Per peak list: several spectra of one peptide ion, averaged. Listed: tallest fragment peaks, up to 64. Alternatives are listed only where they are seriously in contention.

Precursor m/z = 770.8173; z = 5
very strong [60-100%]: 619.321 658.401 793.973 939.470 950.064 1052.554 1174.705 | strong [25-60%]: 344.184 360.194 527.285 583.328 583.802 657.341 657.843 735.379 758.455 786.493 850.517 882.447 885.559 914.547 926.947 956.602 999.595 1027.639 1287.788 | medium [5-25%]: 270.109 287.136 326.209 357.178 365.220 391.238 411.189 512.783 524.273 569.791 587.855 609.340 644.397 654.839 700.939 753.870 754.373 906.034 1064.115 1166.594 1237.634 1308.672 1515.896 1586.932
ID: VAALHDQFGINAAESAQEVAQIADIIFAAVKPGIMIK, probability 0.99
Modified residues: none
Elemental formula: C174H281N45O51S
Monoisotopic mass: 3849.0499 Da
Explained intensity: 80%
Taxon: Escherichia coli
Matched peaks:
y3 391.238
y6 658.401
y7 786.493
y8 885.559
y9 956.602
y10 1027.639
y11 1174.705
y11²⁺ 587.855
y12 1287.788
y12²⁺ 644.397
y13²⁺ 700.939
y14 1515.896
y14²⁺ 758.455
y15 1586.932
y15²⁺ 793.973
y16²⁺ 850.517
y17²⁺ 914.547
y18²⁺ 950.064
y19²⁺ 999.595
y20²⁺ 1064.115
b7 735.379
b8 882.447
b9 939.470
b10 1052.554
b11 1166.594
b11²⁺ 583.802
b12 1237.634
b12²⁺ 619.321
b13 1308.672
b13²⁺ 654.839
b18²⁺ 926.947
y17-NH3²⁺ 906.034
b15-H2O²⁺ 753.870
internal SAQ 287.136
internal QEV 357.178
b15-H2O²⁺ iso1 754.373

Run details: The sample is from Escherichia coli. Fragmentation used: HCD.